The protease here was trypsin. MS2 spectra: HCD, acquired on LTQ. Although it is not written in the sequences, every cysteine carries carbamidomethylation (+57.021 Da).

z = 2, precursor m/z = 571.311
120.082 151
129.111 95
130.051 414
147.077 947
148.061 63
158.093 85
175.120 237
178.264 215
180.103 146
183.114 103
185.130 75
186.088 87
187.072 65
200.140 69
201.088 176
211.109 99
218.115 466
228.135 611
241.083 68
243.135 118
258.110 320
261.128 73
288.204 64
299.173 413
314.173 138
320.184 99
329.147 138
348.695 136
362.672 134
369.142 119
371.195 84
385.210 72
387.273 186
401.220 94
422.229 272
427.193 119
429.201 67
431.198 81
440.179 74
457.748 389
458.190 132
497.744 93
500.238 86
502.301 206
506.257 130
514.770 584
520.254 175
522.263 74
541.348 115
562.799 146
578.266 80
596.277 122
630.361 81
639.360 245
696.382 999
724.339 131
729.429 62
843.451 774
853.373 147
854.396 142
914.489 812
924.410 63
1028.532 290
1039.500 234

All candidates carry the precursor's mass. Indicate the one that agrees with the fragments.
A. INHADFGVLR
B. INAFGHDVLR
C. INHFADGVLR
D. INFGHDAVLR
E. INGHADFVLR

Answer: B
The number of matched b and y ions is 8 for A, 16 for B, 9 for C, 8 for D and 8 for E.

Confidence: 99%
Identified fragments:
- 120.082: immonium F
- 158.093: y1-17
- 175.120: y1
- 186.088: internal NA
- 200.140: a2
- 211.109: b2-17
- 228.135: b2
- 288.204: y2
- 299.173: b3
- 320.184: y5(2+)
- 348.695: y6(2+)
- 387.273: y3
- 422.229: y7(2+)
- 457.748: y8(2+)
- 502.301: y4
- 506.257: y9-17(2+)
- 514.770: y9(2+)
- 562.799: precursor-17(2+)
- 639.360: y5
- 696.382: y6
- 843.451: y7
- 914.489: y8
- 1028.532: y9